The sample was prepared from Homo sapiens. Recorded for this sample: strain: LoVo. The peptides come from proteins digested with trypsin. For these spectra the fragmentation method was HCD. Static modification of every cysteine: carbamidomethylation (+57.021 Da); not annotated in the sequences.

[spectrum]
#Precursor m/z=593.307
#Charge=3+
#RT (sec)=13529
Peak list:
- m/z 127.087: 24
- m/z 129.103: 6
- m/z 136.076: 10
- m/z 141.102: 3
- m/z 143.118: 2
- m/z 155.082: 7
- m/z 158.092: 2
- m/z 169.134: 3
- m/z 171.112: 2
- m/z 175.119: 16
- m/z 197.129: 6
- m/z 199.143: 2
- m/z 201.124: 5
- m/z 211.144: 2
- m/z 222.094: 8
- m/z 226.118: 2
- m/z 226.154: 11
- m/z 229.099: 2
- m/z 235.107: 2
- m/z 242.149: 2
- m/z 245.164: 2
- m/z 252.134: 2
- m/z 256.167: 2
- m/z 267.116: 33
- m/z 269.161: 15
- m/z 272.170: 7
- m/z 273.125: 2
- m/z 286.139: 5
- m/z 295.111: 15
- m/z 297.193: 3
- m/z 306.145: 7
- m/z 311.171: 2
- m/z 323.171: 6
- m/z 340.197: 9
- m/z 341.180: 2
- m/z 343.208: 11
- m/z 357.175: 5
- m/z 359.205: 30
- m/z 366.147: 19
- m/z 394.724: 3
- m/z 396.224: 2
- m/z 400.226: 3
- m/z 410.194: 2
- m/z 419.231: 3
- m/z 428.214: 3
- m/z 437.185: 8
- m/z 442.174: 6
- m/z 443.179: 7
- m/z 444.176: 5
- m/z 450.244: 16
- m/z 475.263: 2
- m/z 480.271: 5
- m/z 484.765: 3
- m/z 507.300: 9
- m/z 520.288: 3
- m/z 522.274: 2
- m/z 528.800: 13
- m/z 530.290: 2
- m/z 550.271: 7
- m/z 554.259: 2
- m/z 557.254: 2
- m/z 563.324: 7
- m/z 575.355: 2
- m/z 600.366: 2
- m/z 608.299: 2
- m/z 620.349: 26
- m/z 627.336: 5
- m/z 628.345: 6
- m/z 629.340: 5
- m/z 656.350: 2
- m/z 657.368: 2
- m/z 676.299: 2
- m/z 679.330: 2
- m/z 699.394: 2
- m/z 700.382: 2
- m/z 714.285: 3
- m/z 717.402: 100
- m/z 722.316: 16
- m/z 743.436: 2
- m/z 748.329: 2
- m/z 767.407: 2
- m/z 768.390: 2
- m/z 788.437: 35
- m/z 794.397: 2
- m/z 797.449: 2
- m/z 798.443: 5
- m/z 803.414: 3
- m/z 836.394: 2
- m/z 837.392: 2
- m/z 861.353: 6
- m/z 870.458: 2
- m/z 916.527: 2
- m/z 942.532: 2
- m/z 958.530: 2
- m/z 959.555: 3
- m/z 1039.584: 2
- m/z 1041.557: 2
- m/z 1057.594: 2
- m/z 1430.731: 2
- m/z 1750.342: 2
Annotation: y1 (175.119); y4 (450.244); y5 (563.324); y6 (620.349); y7 (717.402); y7(2+) (359.205); y8 (788.437); y8(2+) (394.724); y9(2+) (480.271); y10(2+) (528.800); b2 (295.111); b3 (366.147); b4 (437.185); b5 (550.271); b7 (722.316); b12(2+) (608.299); y1-17 (158.092); y7-17 (700.382); y10-17(2+) (520.288); a2 (267.116); a5 (522.274); int PG-28 (127.087); int LG-28 (143.118); int PG (155.082); int LG (171.112); int APG (226.118); int YA (235.107); int ALG (242.149); int AAL (256.167); int PK[Carbamyl] (269.161); int LGD (286.139); int YAA (306.145); int PK[Carbamyl]A (340.197); int ALGD (357.175); int PGLGA (396.224); int YAAL (419.231); immonium Y (136.076)
Proposed peptide: MYAALGDPK[Carbamyl]APGLGAFR (0.99)
Molecular formula: C80H124N22O22S; Calculated monoisotopic mass: 1776.8981 Da; Intensity explained: 69%; From protein: DNA-dependent protein kinase catalytic subunit (PRKDC, P78527); Position in protein: 3613-3629; Order not fixed by the main ion series: M1-Y2, G6-D7, G14-F16